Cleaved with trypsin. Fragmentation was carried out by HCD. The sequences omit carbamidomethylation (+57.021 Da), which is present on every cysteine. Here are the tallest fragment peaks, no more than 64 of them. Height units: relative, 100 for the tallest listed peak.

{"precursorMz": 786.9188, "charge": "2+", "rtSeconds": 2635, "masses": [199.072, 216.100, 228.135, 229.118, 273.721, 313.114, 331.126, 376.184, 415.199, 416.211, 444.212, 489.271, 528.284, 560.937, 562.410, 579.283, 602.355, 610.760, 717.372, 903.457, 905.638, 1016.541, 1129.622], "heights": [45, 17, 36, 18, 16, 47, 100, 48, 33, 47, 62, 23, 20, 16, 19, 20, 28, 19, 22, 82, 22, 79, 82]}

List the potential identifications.
DTNIILWDIINDK
Est. probability: 99%

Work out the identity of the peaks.
199.072 is b2-H2O, 216.100 is int TN, 228.135 is int NI, 229.118 is int DI, 313.114 is b3-H2O, 331.126 is b3, 376.184 is y3, 415.199 is int LWD, 444.212 is b4, 489.271 is y4, 528.284 is int ILWD, 602.355 is y5, 717.372 is y6, 903.457 is y7, 1016.541 is y8, 1129.622 is y9

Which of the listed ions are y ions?
y3, y4, y5, y6, y7, y8 and y9.

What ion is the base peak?
m/z 331.126 is labelled b3, which refers to the first 3 residues (DTN), charge 1+.

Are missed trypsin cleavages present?
Zero.

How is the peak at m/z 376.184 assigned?
m/z 376.184 is identified as y3, representing the last 3 residues (NDK), charge 1+.